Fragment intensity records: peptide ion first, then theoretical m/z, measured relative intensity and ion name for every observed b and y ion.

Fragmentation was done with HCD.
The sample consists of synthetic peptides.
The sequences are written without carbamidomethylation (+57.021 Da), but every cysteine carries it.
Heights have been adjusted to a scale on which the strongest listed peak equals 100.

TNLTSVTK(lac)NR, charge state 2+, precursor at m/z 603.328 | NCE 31
175.119,18% (y1)
216.098,100% (b2)
289.162,3% (y2)
329.182,23% (b3)
345.201,7% (y5^2+)
489.278,5% (y3)
516.272,3% (b9^2+)
517.262,4% (b5)
590.326,37% (y4)
689.394,18% (y5)
717.378,6% (b7)
776.426,63% (y6)
877.474,81% (y7)
990.558,29% (y8)
1104.601,5% (y9)

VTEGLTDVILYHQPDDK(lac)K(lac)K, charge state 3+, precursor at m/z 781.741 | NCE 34
147.113,12% (y1)
201.123,36% (b2)
330.166,5% (b3)
347.229,23% (y2)
387.187,14% (b4)
500.271,3% (b5)
547.345,17% (y3)
570.288,14% (y8^2+)
651.820,9% (y9^2+)
662.372,22% (y4)
708.362,11% (y10^2+)
716.346,4% (b7)
764.904,14% (y11^2+)
777.399,4% (y5)
814.438,17% (y12^2+)
871.952,15% (y13^2+)
874.452,100% (y6)
922.475,25% (y14^2+)
979.017,6% (y15^2+)
1002.510,11% (y7)
1007.528,23% (y16^2+)
1072.050,17% (y17^2+)
1122.573,8% (y18^2+)
1139.569,45% (y8)
1302.632,41% (y9)
1415.717,29% (y10)
1528.801,17% (y11)
1627.869,4% (y12)
1742.896,3% (y13)
1843.944,2% (y14)

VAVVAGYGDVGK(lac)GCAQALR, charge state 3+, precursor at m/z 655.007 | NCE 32
171.113,93% (b2)
175.119,52% (y1)
270.181,100% (b3)
279.672,1% (y5^2+)
288.203,22% (y2)
359.240,41% (y3)
369.250,27% (b4)
388.198,3% (y7^2+)
440.287,13% (b5)
487.299,39% (y4)
497.308,10% (b6)
516.766,16% (y9^2+)
558.336,45% (y5)
594.817,1% (b12^2+)
660.372,11% (b7)
717.393,3% (b8)
762.367,5% (y14^2+)
775.388,39% (y7)
797.886,1% (y15^2+)
802.891,2% (b16^2+)
832.420,16% (b9)
931.488,6% (b10)
988.510,3% (b11)
1032.526,27% (y9)
1303.642,3% (y12)
1523.727,2% (y14)

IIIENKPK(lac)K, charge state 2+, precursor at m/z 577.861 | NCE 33
147.113,12% (y1)
227.175,56% (b2)
340.259,4% (b3)
343.713,4% (y5^2+)
347.229,3% (y2)
356.224,2% (b6^2+)
408.235,2% (y6^2+)
444.282,67% (y3)
464.777,43% (y7^2+)
469.302,3% (b4)
521.319,17% (y8^2+)
572.377,9% (y4)
686.420,25% (y5)
815.462,45% (y6)
928.546,100% (y7)
1041.630,9% (y8)

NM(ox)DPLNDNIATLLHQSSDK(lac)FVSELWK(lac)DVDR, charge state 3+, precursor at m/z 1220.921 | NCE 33
175.119,100% (y1)
262.086,44% (b2)
377.113,37% (b3)
389.214,37% (y3)
504.241,28% (y4)
704.357,20% (y5)
890.437,26% (y6)
1003.521,28% (y7)
1110.532,41% (y17^2+)
1219.595,71% (y9)
1221.584,52% (b21^2+)
1318.664,33% (y10)
1465.732,19% (y11)

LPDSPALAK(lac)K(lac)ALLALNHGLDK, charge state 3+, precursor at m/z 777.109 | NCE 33
147.113,13% (y1)
211.144,20% (b2)
262.140,14% (y2)
326.171,10% (b3)
342.177,6% (y6^2+)
413.203,17% (b4)
432.245,26% (y4)
434.238,5% (y8^2+)
483.269,3% (b9^2+)
490.780,16% (y9^2+)
547.322,5% (y10^2+)
569.304,28% (y5)
581.293,29% (b6)
582.840,7% (y11^2+)
583.327,26% (b10^2+)
618.845,12% (b11^2+)
675.387,5% (b12^2+)
682.898,4% (y12^2+)
683.347,35% (y6)
694.377,17% (b7)
765.414,22% (b8)
782.956,6% (y13^2+)
796.431,49% (y7)
818.475,8% (y14^2+)
867.468,100% (y8)
875.017,9% (y15^2+)
910.536,4% (y16^2+)
949.541,5% (b17^2+)
959.062,26% (y17^2+)
965.530,31% (b9)
980.552,86% (y9)
1002.578,14% (y18^2+)
1060.092,12% (y19^2+)
1093.636,61% (y10)
1108.618,9% (y20^2+)
1164.674,67% (y11)
1236.683,23% (b11)
1349.767,7% (b12)
1364.790,27% (y12)
1564.906,9% (y13)
1635.943,9% (y14)